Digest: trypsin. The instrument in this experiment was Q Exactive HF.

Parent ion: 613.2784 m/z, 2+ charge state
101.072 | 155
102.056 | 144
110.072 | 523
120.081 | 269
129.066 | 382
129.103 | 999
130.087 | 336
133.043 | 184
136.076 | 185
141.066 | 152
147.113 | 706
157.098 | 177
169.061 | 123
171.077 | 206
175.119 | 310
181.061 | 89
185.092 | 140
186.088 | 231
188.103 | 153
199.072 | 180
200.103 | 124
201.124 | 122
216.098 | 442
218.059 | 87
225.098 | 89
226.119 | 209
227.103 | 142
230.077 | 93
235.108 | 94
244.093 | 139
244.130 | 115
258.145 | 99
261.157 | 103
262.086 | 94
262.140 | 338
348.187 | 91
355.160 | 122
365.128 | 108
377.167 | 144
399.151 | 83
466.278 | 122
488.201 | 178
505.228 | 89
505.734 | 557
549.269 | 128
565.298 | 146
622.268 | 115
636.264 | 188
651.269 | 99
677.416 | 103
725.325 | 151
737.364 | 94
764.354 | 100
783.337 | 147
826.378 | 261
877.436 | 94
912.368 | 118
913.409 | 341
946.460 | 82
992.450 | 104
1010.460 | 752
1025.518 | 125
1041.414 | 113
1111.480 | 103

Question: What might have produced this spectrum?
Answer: TNPSTC[Carbamidomethyl]GFVDK (near certain)

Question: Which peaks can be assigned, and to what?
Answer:
imm F: 120.081
y1-H2O+: 129.103
y1-NH3+: 130.087
imm C(cam): 133.043
y1+: 147.113
a2+: 188.103
b2-NH3+: 199.072
b2+: 216.098
y2-H2O+: 244.130
y2+: 262.140
int C[Carbamidomethyl]GF: 365.128
y9++: 505.734
y5+: 565.298
y6+: 725.325
y7+: 826.378
y8+: 913.409
y9-H2O+: 992.450
y9+: 1010.460

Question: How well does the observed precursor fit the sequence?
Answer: The expected m/z is 613.2795, making the error -1.8 ppm.